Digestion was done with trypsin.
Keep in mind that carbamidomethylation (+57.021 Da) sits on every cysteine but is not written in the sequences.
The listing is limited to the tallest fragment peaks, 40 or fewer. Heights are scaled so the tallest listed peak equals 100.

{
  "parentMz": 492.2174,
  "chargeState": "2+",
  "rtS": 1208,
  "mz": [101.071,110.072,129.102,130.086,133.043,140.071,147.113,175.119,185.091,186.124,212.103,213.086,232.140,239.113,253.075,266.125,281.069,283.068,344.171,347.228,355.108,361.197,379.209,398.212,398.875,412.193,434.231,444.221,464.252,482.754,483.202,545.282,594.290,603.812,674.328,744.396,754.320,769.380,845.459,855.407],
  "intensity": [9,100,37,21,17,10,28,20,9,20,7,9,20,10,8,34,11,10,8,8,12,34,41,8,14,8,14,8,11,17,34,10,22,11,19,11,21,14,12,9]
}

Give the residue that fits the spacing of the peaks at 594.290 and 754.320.
A gap of 160.030 fits cysteine (C) with carbamidomethylation, residue mass 160.031.

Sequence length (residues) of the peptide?
8 residues long.

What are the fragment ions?
y1 at 147.11, y3 at 347.23, y5 at 594.29, y6 at 754.32, y1-18 at 129.10, y1-17 at 130.09, b2-18 at 212.10, b2-17 at 213.09, a1 at 101.07, imm(C(cam)) at 133.04

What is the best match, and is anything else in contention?
QTCCSSLK
Posterior probability: 99%

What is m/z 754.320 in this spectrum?
The peak at m/z 754.320 comes from y6, that is, the last 6 residues (CCSSLK), charge 1+.

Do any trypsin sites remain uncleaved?
Count: 0.